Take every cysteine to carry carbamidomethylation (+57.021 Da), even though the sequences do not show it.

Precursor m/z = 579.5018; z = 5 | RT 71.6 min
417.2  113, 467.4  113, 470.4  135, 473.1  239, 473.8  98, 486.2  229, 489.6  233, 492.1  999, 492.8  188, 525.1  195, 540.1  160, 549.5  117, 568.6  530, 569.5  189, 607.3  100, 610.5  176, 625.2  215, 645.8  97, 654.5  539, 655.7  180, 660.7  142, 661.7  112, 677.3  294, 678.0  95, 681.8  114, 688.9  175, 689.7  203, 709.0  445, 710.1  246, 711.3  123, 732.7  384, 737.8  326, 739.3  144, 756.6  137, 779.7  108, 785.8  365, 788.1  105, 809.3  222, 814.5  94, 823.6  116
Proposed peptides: unknown
Precursor neutral mass: 2892.473 Da

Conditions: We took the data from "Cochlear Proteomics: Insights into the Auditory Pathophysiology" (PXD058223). Sample: Mus musculus. Cochleae lysed in 8 M urea, reduced with DTT, alkylated with iodoacetamide, trypsin digested, C18 desalted; nano-LC-MS/MS on an LTQ Orbitrap Velos, data-dependent acquisition, label-free quantification. The sample: strain: BALB/c; material: cochlea. Cleaved with trypsin. Fragmentation was carried out by CID, with LTQ Orbitrap Velos as the instrument. Low-resolution MS/MS; allow 0.5 m/z on fragment masses.